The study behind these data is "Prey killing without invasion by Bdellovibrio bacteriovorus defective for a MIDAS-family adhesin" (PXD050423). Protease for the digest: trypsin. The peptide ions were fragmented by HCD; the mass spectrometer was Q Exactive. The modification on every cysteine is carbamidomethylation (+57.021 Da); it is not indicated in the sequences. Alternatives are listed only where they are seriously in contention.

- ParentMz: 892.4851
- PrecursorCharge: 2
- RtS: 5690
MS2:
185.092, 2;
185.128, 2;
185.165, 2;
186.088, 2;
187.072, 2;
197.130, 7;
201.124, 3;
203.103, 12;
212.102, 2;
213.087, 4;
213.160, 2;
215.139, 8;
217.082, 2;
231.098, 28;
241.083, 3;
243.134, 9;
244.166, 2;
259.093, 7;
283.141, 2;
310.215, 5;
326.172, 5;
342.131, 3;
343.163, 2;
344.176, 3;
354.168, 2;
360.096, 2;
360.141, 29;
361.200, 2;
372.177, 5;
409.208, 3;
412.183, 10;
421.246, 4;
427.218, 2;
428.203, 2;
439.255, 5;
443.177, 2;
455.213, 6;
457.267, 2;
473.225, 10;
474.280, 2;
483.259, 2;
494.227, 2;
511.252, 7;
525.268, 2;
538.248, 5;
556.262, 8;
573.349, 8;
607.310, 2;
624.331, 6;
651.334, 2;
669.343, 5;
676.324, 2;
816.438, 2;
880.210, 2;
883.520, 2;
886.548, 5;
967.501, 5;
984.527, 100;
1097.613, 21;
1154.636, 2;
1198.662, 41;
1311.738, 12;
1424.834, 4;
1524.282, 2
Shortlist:
1. TEELLTLPANEVLWR, 0.99
PTMs: none
Formula: C81H130N20O25
Explained intensity: 81%
Cleavages seen: 10 of 14
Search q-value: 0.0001
Measured neutral mass: 1782.956 Da
Residues whose order the peaks leave open: T1-E2, P8-A9, N10-E11, W14-R15
Assignments: 185.17 = internal VL-CO, 186.09 = internal AN, 197.13 = internal LT-H2O, 203.10 = a2, 213.09 = b2-H2O, 213.16 = internal VL, 215.14 = internal LT, 231.10 = b2, 241.08 = internal EE-H2O, 243.13 = internal EL, 259.09 = internal EE, 283.14 = internal PAN, 342.13 = b3-H2O, 343.16 = internal NEV, 344.18 = y2-NH3, 354.17 = internal EEL-H2O, 360.14 = b3, 361.20 = y2, 372.18 = internal EEL, 412.18 = internal PANE, 455.21 = b4-H2O, 457.27 = internal ELLT, 473.23 = b4, 474.28 = y3, 511.25 = internal PANEV, 573.35 = y4, 669.34 = b6-H2O, 816.44 = y6, 967.50 = y8-NH3, 984.53 = y8, 1097.61 = y9, 1198.66 = y10, 1311.74 = y11, 1424.83 = y12